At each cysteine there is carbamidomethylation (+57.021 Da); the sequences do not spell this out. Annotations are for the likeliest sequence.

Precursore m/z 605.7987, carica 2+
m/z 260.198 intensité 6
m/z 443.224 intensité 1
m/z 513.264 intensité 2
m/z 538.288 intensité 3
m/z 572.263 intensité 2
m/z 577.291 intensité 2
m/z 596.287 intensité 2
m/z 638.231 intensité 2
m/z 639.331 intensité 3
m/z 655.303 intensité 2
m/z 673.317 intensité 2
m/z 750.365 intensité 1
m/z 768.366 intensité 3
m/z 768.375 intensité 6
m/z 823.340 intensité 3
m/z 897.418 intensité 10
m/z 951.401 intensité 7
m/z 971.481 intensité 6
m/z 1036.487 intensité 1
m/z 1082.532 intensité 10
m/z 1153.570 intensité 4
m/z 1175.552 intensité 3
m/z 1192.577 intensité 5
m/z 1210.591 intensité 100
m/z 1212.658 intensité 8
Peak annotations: 260.198 [y2] | 538.288 [y4] | 639.331 [y5] | 768.375 [y6] | 897.418 [y7] | 513.264 [y8++] | 1082.532 [y9] | 1153.570 [y10] | 577.291 [y10++] | 443.224 [b5] | 572.263 [b6] | 673.317 [b7] | 951.401 [b9] | 750.365 [y6-H2O] | 655.303 [b7-H2O] | 1210.591 [parent]
Suggested sequence: GAGKEETYDLK
How sure: confident
Other candidates: none found
Modified residues: none
Cleavages seen: 8 of 10
Protein: Polyphosphate kinase (ppk, B2UQN5)
Protein positions: 275-285
Organism: Akkermansia muciniphila
Neutral mass: 1209.583 Da
Cleavage: one end was not made by the enzyme

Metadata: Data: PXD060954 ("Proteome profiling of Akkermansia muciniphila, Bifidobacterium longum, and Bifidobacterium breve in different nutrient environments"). The material is from Akkermansia muciniphila ATCC BAA-835. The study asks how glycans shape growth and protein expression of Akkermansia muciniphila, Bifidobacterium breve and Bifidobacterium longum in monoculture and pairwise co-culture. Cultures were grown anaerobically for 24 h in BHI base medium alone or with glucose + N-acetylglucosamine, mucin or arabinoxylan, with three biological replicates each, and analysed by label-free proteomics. enzyme=trypsin. These spectra were measured on timsTOF Pro.